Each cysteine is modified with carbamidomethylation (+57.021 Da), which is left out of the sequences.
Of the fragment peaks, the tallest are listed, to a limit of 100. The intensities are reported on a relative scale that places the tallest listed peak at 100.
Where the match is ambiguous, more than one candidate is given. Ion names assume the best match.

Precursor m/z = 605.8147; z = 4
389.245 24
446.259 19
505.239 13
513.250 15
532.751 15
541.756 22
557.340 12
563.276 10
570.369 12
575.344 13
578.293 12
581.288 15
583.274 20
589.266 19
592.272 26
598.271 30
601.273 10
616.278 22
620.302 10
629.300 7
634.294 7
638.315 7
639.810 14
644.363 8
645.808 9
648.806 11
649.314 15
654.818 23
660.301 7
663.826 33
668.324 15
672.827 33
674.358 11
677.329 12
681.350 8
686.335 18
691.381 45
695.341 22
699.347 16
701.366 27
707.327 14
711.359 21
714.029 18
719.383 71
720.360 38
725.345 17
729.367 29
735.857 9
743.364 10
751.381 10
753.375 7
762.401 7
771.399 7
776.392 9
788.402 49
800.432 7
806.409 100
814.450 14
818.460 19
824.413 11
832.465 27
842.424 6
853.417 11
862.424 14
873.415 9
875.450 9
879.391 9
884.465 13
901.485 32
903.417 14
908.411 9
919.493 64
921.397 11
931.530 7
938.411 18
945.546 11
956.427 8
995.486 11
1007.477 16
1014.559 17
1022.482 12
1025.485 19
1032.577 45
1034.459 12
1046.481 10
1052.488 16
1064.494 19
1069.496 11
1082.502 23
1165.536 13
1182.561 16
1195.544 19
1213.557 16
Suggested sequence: none found

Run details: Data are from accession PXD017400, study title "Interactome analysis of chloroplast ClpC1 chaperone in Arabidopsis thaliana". The sample comes from Arabidopsis thaliana. Experimental condition: material: rosette leaf, StrepTactin affinity eluate. Cleaved with trypsin. Measured on Q Exactive.